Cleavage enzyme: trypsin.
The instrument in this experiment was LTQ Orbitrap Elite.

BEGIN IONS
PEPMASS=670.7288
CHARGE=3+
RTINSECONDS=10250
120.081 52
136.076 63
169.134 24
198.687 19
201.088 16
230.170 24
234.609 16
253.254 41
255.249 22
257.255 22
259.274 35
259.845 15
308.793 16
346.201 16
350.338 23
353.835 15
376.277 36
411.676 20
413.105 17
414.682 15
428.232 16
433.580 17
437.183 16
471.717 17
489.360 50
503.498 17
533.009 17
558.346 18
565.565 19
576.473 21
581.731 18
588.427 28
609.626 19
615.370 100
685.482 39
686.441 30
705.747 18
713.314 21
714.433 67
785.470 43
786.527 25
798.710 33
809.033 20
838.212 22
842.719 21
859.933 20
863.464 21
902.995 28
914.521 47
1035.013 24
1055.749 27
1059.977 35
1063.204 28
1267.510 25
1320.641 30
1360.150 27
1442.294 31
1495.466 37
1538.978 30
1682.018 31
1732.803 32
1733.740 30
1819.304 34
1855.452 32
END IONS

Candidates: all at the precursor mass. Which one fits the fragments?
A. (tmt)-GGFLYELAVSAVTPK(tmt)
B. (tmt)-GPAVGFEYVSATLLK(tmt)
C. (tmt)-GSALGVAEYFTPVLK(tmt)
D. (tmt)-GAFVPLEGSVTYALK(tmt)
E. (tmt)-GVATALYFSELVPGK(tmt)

Choice C ((tmt)-GSALGVAEYFTPVLK(tmt)). b and y ions matched to peaks: 1 for A, 2 for B, 10 for C, 2 for D and 2 for E.

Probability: 99%
Peak annotations: 120.081: immonium F, 136.076: immonium Y, 230.170: intact tag, 376.277: y1, 489.360: y2, 558.346: b4, 588.427: y3, 615.370: b5, 685.482: y4, 686.441: a6, 714.433: b6, 785.470: b7, 786.527: y5, 914.521: b8